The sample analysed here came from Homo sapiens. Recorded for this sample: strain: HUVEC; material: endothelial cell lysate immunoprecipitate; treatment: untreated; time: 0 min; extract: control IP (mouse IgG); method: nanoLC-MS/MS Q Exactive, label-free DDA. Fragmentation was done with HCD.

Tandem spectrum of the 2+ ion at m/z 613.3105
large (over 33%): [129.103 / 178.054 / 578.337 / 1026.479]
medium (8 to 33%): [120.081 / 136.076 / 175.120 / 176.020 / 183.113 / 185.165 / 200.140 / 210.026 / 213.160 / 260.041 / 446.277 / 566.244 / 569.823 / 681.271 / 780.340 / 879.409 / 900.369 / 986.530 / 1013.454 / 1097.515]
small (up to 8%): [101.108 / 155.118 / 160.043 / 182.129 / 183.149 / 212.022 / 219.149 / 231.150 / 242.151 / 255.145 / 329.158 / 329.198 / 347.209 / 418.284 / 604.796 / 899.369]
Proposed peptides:
  KAFVVDMMER [very high, 99%]
Monoisotopic mass: 1224.5995 Da
Precursor mass error: +5.7 ppm
Bond coverage: 7 of 9
Precursor neutral mass: 1224.606 Da
Explained peaks: {"175.12": "y_1", "566.24": "y_4", "681.27": "y_5", "780.34": "y_6", "879.41": "y_7", "1026.48": "y_8", "1097.52": "y_9", "200.14": "b_2", "347.21": "b_3", "446.28": "b_4", "182.13": "b_2-H2O", "183.11": "b_2-NH3", "329.20": "b_3-H2O", "101.11": "a_1", "418.28": "a_4", "604.80": "precursor-NH3++", "120.08": "immonium F"}